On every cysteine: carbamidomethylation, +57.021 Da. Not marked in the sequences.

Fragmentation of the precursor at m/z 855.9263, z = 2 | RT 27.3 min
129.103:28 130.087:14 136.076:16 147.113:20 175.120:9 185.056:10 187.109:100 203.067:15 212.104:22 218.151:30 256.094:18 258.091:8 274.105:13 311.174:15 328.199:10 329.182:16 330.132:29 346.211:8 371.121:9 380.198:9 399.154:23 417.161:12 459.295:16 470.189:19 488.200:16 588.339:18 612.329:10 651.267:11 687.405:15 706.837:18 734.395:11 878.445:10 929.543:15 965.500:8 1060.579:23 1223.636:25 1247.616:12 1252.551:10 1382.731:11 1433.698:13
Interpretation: DVDSAYMNKVELQAK - firm, 99%
Modified residues: none; Formula: C73H119N19O26S; Calculated monoisotopic mass: 1709.8294 Da; Matched intensity: 78%; Bond coverage: 11 of 14; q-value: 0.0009; Precursor neutral mass: 1709.838 Da; Residues whose order the peaks leave open: D1-D3, N8-K9
Fragment annotation: 129.103 y(1)-H2O | 130.087 y(1)-NH3 | 136.076 immonium Y | 147.113 y(1) | 185.056 DS-H2O internal | 187.109 a(2) | 203.067 DS internal | 218.151 y(2) | 256.094 DSA-H2O internal | 274.105 DSA internal | 328.199 y(3)-H2O | 329.182 y(3)-NH3 | 330.132 b(3) | 346.211 y(3) | 399.154 b(4)-H2O | 417.161 b(4) | 459.295 y(4) | 470.189 b(5)-H2O | 488.200 b(5) | 588.339 y(5) | 612.329 y(10)^2 | 651.267 b(6) | 687.405 y(6) | 929.543 y(8) | 1060.579 y(9) | 1223.636 y(10) | 1252.551 b(11)

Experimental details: Source organism: Mus musculus. The study characterises proteins bound to LINE-1 ORF1p in testes of piRNA-deficient Maelstrom null mice, where ORF1p forms cytoplasmic aggregates in spermatocytes. Anti-ORF1p co-immunoprecipitations were compared with beads-only and IgG isotype controls in two independent experiments. The design also includes higher-stringency washes (300 mM KCl) and RNase treatment of extracts before immunoprecipitation. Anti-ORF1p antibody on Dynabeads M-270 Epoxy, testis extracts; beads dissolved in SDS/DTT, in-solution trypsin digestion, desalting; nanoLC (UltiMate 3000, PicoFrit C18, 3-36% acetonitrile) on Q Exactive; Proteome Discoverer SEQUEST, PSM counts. The proteins were cleaved with trypsin. Instrument: Q Exactive (fragmentation by HCD).